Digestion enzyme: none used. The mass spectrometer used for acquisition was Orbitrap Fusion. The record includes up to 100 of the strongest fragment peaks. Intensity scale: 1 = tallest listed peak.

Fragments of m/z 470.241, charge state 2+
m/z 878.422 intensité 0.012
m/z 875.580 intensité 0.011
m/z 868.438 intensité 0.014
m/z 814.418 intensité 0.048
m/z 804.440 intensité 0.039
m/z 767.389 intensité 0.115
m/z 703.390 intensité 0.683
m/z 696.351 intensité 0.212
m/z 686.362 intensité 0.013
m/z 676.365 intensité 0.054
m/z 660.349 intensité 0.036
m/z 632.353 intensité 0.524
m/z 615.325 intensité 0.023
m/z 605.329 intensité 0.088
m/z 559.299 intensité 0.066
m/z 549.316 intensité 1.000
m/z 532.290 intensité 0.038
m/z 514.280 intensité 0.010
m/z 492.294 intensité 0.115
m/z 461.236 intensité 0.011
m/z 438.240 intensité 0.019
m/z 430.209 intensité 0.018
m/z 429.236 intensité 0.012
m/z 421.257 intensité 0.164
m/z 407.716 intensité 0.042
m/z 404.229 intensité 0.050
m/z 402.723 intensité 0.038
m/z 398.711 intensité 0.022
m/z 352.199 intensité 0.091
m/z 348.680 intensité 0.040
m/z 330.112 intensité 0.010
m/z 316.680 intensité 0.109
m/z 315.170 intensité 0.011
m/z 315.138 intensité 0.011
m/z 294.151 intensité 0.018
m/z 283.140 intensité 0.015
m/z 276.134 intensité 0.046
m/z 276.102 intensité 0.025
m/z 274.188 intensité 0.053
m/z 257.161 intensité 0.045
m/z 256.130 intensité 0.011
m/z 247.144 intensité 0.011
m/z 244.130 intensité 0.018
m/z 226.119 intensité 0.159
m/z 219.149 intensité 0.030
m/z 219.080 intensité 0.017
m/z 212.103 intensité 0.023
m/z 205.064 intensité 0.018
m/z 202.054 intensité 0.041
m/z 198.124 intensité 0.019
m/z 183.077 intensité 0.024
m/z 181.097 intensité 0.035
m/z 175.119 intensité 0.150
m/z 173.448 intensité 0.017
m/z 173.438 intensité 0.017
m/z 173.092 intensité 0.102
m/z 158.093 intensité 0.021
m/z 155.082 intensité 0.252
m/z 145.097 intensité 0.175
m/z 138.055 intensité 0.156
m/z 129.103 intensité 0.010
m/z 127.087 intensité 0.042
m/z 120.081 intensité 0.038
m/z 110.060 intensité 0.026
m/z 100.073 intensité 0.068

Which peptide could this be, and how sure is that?
ATAM[+15.9949]GAFVR [0.99]

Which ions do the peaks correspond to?
549.316 -> y5, 703.390 -> y7-CH4SO, 632.353 -> y6-CH4SO, 155.082 -> b2-H2O, 696.351 -> y6, 145.097 -> a2, 421.257 -> y3, 226.119 -> b3-H2O, 175.119 -> y1, 492.294 -> y4, 767.389 -> y7, 316.680 -> y6-CH4SO²⁺, 173.092 -> b2, 274.188 -> y2, 404.229 -> y3-NH3, 276.134 -> internal GAF, 257.161 -> y2-NH3, 348.680 -> y6²⁺, 804.440 -> y8-CH4SO, 120.081 -> Imm-F, 532.290 -> y5-NH3, 219.149 -> internal FV-CO, 276.102 -> internal AM[+15.9949]G, 158.093 -> y1-NH3, 438.240 -> prec-CH4SO²⁺, 244.130 -> b3, 205.064 -> internal M[+15.9949]G, 219.080 -> internal AM[+15.9949], 868.438 -> y8, 247.144 -> internal FV, 461.236 -> prec-H2O²⁺

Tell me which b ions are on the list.
b2 and b3.